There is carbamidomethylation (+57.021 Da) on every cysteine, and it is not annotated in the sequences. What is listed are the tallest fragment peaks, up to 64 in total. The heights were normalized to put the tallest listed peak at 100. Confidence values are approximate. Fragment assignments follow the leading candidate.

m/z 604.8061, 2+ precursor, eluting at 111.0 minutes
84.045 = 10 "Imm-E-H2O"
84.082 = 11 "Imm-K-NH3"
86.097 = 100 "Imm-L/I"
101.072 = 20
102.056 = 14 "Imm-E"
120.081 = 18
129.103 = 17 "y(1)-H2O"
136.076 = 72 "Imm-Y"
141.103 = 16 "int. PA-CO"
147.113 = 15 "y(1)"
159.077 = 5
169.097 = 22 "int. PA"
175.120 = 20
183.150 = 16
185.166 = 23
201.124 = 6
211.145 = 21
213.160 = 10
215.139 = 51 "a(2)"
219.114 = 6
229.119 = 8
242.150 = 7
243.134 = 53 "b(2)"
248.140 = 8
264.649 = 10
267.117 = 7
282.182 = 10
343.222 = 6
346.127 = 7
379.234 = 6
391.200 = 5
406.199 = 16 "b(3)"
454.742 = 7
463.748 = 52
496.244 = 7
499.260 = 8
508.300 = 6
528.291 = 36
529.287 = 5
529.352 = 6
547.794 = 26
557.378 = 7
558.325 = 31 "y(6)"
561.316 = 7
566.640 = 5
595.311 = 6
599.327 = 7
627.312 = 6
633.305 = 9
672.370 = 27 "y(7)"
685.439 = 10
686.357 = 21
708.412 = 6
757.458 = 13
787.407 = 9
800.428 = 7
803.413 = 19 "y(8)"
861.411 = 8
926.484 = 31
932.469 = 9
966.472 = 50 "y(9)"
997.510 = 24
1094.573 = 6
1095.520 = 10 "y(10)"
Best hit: IEYMNPAGSVK, probability 0.99
Chemical formula: C53H85N13O17S | Calculated mass: 1207.5907 Da | Matched intensity: 49% | Backbone bonds with an ion: 6 of 10 | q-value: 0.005 | Protein's organism: Caenorhabditis elegans | Order not shown by the fragments: P6-V10

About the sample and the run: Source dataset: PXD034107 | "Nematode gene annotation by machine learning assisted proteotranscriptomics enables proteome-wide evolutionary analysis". Sampled organism(s): Caenorhabditis elegans. Proteotranscriptomics study combining RNA sequencing with mass spectrometry proteomics and machine learning quality control to improve gene annotations across many nematode species. Protein extracts from each species were separated by SDS-PAGE and each lane was cut into eight gel slices, which were measured separately. Recorded for this sample: fraction: gel slice 7. Protease: trypsin. Mass spectrometer: Q Exactive. Fragmentation method: HCD.